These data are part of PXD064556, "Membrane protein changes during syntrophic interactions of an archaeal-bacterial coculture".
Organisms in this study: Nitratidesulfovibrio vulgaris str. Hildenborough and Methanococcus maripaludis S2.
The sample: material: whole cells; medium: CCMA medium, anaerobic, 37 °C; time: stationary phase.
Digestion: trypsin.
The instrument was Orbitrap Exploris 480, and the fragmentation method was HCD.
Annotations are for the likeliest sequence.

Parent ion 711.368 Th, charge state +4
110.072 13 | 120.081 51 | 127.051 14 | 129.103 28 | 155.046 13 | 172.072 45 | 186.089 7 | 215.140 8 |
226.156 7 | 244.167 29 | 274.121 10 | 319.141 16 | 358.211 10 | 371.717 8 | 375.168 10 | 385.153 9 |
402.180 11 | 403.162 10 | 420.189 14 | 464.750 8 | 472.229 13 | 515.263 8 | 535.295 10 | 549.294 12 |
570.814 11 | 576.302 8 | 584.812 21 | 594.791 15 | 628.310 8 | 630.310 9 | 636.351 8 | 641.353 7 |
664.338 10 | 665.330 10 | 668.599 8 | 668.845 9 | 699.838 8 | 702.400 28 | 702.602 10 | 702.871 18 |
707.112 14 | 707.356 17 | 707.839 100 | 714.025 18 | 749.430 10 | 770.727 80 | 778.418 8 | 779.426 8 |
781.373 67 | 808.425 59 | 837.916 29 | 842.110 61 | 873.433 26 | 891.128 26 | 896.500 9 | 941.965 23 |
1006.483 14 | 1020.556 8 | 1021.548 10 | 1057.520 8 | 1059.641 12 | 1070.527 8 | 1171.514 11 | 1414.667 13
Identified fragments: y2 at 244.167 | y3 at 358.211 | y6++ at 371.717 | y8++ at 464.750 | y10++ at 594.791 | y12 at 1414.667 | y12++ at 707.839 | y12+++ at 472.229 | y13++ at 781.373 | y14++ at 837.916 | y15++ at 873.433 | y16++ at 941.965 | y16+++ at 628.310 | y17++ at 1006.483 | y18++ at 1070.527 | y18+++ at 714.025 | y20+++ at 770.727 | y21+++ at 808.425 | y22+++ at 842.110 | y23+++ at 891.128 | y23++++ at 668.599 | b2 at 172.072 | b3 at 319.141 | b4 at 420.189 | b10++ at 549.294 | b11++ at 584.812 | b12++ at 641.353 | y1-H2O at 129.103 | y2-H2O at 226.156 | b2-NH3 at 155.046 | b4-H2O at 402.180 | b4-NH3 at 403.162 | b5-H2O at 515.263 | b11-NH3++ at 576.302 | prec-NH3++++ at 707.112 | int(TL) at 215.140 | imm(H) at 110.072 | imm(F) at 120.081 | y23++++ 13C at 668.845
Call: GNFTLGIKEHAIFPEMEADRVENPK (0.99)
Modifications: none | Theoretical neutral mass: 2841.4120 Da | Matched intensity: 77% | Backbone bonds with an ion: 16 of 24 | From protein: Large ribosomal subunit protein uL5 (rplE, Q72CG8) | Location: 126-150 | Measured neutral mass: 2841.443 Da | Order not shown by the fragments: G1-N2, G6-I7, P14-E15, M16-E17, A18-D19, R20-E22, P24-K25